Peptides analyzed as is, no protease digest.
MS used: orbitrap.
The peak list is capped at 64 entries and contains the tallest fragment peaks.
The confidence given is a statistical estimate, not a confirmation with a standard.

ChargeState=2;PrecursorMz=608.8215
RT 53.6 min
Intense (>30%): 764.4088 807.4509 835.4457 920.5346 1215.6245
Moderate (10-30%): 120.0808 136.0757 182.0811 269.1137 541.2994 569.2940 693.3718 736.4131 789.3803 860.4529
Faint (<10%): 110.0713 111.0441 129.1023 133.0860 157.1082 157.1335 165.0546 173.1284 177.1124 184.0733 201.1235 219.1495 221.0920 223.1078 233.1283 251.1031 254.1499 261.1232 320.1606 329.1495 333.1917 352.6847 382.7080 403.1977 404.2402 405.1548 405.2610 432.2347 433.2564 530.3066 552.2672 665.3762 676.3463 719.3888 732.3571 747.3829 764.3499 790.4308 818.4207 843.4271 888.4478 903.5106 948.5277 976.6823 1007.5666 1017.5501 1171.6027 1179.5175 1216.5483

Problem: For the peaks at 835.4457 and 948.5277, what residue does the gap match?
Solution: Gap: 113.0820 | Match: leucine or isoleucine (L/I) | Residue mass: 113.0841

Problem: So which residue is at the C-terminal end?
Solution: The residue is tyrosine (Y).

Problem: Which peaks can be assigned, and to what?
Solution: Y immonium at 136.08 | y1 at 182.08 | y2-H2O at 251.10 | y2 at 269.11 | b6(2+) at 382.71 | PYAA internal at 403.20 | a3 at 405.26 | b3 at 433.26 | b4 at 530.31 | a5 at 665.38 | b5-NH3 at 676.35 | b5 at 693.37 | a6 at 736.41 | b6-NH3 at 747.38 | b6 at 764.41 | a7 at 807.45 | b7-NH3 at 818.42 | b7 at 835.45 | a8 at 920.53 | b8 at 948.53 | b9-H2O at 1017.55

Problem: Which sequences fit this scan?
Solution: RIYPYAAISY
Certainty: secure, 99%

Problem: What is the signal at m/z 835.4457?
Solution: m/z 835.4457 is identified as b7, representing the first 7 residues (RIYPYAA), charge 1+.

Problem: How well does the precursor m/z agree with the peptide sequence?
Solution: Compared with the calculated m/z (608.8217), the error amounts to -0.3 ppm.

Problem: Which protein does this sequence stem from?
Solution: Exostosin-2 (EXT2, Q93063), residues 417 to 426.